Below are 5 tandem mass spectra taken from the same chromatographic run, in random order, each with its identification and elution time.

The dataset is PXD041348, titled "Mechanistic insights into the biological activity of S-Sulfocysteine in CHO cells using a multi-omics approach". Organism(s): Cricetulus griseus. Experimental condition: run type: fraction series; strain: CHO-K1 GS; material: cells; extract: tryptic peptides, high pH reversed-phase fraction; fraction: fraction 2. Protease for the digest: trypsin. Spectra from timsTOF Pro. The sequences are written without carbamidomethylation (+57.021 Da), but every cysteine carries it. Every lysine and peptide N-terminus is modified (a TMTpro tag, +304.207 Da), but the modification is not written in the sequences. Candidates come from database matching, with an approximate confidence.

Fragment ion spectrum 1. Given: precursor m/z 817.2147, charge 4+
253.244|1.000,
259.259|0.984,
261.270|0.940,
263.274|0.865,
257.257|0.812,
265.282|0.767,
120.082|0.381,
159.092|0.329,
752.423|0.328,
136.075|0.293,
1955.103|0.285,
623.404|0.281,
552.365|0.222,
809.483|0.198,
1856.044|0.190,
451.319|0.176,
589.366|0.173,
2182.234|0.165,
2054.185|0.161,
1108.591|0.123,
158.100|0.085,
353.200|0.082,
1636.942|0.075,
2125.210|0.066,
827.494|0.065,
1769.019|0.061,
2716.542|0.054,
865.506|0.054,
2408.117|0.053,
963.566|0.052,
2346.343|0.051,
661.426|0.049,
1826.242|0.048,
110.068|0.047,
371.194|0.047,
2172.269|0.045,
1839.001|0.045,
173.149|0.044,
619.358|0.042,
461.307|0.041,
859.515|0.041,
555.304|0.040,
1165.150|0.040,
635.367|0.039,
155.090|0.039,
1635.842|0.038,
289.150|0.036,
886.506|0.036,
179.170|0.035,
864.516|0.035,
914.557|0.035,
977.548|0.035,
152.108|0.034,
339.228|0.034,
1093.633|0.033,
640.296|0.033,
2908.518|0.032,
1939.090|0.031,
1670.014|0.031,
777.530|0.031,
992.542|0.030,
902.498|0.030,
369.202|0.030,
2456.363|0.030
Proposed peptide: GVQYLNEIKDSVVAGFQWATK
Probability correct: 0.99
Alternative assignments: n/a
Peaks accounted for: [(120.082, "Imm-F"), (136.075, "Imm-Y"), (159.092, "Imm-W"), (451.319, "y_1"), (461.307, "b_2"), (552.365, "y_2"), (589.366, "b_3"), (623.404, "y_3"), (635.367, "int KDS"), (752.423, "b_4"), (809.483, "y_4"), (827.494, "b_9^2"), (865.506, "b_5"), (1108.591, "b_7"), (1165.150, "b_16^2"), (1636.942, "b_9-NH3"), (1769.019, "b_10"), (1839.001, "b_11-NH3"), (1856.044, "b_11"), (1955.103, "b_12"), (2054.185, "b_13"), (2125.210, "b_14"), (2182.234, "b_15")]
Eluted at 173.5 min

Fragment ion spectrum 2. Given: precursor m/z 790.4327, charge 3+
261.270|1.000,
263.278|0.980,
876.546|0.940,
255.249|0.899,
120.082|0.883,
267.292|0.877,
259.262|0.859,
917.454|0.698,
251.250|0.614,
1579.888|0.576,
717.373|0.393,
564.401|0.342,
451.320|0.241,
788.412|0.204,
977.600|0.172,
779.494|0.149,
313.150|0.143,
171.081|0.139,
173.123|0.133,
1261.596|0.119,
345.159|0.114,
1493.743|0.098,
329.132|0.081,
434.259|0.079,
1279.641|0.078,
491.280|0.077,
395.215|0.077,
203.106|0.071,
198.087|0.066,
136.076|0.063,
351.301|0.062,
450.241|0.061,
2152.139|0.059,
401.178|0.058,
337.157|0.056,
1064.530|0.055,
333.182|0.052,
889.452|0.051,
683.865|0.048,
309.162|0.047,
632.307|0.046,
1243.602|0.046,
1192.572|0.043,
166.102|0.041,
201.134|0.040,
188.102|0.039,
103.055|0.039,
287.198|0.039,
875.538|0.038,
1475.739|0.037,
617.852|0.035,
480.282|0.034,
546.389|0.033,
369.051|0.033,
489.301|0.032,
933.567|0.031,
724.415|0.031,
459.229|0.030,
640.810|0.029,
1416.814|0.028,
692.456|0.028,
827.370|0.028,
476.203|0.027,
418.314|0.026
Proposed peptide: EGPEAEFQSLTPSQIK
Probability correct: 0.99
Alternative assignments: n/a
Peaks accounted for: [(120.082, "Imm-F"), (313.150, "int PSQ"), (434.259, "b_1"), (451.320, "y_1"), (489.301, "y_6^2"), (491.280, "b_2"), (546.389, "y_2-H2O"), (564.401, "y_2"), (692.456, "y_3"), (717.373, "b_4"), (779.494, "y_4"), (788.412, "b_5"), (876.546, "y_5"), (889.452, "a_6"), (917.454, "b_6"), (977.600, "y_6"), (1064.530, "b_7"), (1192.572, "b_8"), (1261.596, "b_9-H2O"), (1475.739, "b_11-H2O"), (1493.743, "b_11")]
Eluted at 123.2 min

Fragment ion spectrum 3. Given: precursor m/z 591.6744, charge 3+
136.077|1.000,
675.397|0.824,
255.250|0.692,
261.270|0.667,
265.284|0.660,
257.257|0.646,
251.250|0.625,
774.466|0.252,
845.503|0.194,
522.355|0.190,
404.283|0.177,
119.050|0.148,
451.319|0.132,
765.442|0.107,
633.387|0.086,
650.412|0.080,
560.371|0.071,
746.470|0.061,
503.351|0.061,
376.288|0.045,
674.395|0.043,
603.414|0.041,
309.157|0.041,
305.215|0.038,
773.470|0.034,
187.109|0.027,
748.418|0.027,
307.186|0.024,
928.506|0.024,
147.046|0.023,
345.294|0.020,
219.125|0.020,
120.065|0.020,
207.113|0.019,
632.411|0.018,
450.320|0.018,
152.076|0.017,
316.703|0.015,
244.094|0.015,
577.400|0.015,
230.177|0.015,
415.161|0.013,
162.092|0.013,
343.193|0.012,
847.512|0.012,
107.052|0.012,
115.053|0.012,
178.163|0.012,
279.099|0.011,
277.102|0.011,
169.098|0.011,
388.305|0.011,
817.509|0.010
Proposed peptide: VVGDVAYDQAK
Probability correct: 0.99
Alternative assignments: n/a
Peaks accounted for: [(136.077, "Imm-Y"), (244.094, "int DQ"), (279.099, "int YD"), (305.215, "tag ion"), (376.288, "a_1"), (404.283, "b_1"), (451.319, "y_1"), (503.351, "b_2"), (522.355, "y_2"), (560.371, "b_3"), (633.387, "y_3-NH3"), (650.412, "y_3"), (675.397, "b_4"), (746.470, "a_5"), (748.418, "y_4-NH3"), (765.442, "y_4"), (774.466, "b_5"), (817.509, "a_6"), (845.503, "b_6"), (928.506, "y_5")]
Eluted at 91.8 min

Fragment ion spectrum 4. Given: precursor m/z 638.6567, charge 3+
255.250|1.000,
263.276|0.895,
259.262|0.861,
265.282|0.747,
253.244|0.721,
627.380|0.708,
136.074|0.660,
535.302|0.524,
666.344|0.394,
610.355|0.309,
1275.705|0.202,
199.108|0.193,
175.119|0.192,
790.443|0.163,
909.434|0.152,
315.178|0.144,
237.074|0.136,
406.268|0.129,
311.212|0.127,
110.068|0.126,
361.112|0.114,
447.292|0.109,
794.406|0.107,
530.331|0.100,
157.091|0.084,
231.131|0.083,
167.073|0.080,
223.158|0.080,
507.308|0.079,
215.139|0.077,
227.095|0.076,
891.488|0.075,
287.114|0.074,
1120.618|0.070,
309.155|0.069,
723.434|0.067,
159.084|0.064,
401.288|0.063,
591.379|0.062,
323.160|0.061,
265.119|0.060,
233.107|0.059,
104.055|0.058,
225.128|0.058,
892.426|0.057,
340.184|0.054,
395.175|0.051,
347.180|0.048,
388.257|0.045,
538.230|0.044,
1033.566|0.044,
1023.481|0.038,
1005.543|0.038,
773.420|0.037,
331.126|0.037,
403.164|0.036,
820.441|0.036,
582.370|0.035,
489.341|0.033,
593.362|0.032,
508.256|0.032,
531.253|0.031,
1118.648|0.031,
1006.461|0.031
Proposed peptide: TEMQDNTYPEILR
Probability correct: 0.99
Alternative assignments: n/a
Peaks accounted for: [(104.055, "Imm-M"), (136.074, "Imm-Y"), (175.119, "y_1"), (331.126, "int DNT"), (401.288, "y_3"), (406.268, "b_1"), (507.308, "a_2"), (530.331, "y_4"), (535.302, "b_2"), (610.355, "y_5-NH3"), (627.380, "y_5"), (666.344, "b_3"), (773.420, "y_6-NH3"), (790.443, "y_6"), (794.406, "b_4"), (891.488, "y_7"), (909.434, "b_5"), (1005.543, "y_8"), (1006.461, "b_6-NH3"), (1023.481, "b_6")]
Eluted at 102.9 min

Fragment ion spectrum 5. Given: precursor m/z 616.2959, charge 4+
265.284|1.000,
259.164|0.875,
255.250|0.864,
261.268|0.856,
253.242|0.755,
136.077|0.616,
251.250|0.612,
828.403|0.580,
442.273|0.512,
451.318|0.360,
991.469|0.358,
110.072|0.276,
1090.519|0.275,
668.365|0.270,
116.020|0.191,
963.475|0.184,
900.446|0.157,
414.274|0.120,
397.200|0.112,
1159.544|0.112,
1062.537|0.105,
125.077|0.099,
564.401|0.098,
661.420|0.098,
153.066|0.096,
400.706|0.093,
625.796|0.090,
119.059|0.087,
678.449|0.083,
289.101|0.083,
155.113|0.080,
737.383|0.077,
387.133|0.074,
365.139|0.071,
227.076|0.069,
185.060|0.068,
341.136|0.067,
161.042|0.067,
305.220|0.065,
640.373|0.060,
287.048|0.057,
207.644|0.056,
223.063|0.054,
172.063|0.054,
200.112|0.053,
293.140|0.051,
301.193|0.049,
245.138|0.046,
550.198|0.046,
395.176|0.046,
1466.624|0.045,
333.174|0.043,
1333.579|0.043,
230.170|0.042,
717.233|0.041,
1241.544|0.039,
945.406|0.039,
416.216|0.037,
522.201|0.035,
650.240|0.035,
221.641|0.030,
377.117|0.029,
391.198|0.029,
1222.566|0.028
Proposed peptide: HPECYVCTDCGTNLK
Probability correct: 0.99
Alternative assignments: n/a
Peaks accounted for: [(110.072, "Imm-H"), (136.077, "Imm-Y"), (221.641, "b_1^2"), (387.133, "int PEC"), (414.274, "a_1"), (442.273, "b_1"), (451.318, "y_1"), (550.198, "int PECY"), (564.401, "y_2"), (625.796, "b_7^2"), (640.373, "a_3"), (661.420, "y_3-NH3"), (668.365, "b_3"), (678.449, "y_3"), (828.403, "b_4"), (991.469, "b_5"), (1062.537, "a_6"), (1090.519, "b_6"), (1333.579, "b_8-H2O"), (1466.624, "b_9")]
Eluted at 79.6 min